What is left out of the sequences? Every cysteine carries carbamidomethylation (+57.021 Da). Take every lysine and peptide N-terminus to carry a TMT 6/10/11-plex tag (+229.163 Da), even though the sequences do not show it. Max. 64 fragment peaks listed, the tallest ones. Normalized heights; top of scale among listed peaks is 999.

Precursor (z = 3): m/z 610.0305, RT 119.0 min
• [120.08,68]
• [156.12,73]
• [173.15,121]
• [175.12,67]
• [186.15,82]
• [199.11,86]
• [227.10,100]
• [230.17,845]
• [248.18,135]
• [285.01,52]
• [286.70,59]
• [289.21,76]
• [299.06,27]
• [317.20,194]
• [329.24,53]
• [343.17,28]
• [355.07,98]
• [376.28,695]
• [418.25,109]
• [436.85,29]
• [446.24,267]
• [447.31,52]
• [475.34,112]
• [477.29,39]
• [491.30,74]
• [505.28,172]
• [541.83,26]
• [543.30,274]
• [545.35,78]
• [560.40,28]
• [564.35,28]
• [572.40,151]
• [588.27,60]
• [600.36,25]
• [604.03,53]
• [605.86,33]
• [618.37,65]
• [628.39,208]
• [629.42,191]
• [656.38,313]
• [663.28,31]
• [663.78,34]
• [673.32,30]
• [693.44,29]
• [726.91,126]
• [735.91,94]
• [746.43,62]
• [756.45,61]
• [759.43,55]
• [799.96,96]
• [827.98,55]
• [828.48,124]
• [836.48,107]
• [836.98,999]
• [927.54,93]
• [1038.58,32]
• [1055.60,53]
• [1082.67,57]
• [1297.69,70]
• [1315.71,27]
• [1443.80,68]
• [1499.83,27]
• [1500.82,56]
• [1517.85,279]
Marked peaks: y1 376.28; y2 491.30; y5 1082.67; y5^2 541.83; y6^2 605.86; y9^2 756.45; b1 317.20; b2 418.25; b3 505.28; b4 618.37; b5 746.43; b9^2 726.91; b4-H2O 600.36; a1 289.21; a3 477.29; precursor-H2O^3 604.03; imm(F) 120.08; tag ion 230.17
Peptide call: STSIQSFKDK, 0.99
Modifications: only the fixed ones
Calculated monoisotopic mass: 1827.0710 Da
Error: -0.8 ppm
Cleavages seen: 7 of 9
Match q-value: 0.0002
Protein: Plastin-3 (PLS3, P13797)
Protein positions: 538-547
Protein's organism: Homo sapiens
Measured neutral mass: 1827.070 Da
Stretches of unproven order: S6-K8

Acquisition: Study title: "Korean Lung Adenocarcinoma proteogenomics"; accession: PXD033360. The biological material was derived from Homo sapiens. The enzyme used for digestion was trypsin. MS/MS on Q Exactive, fragmentation by HCD.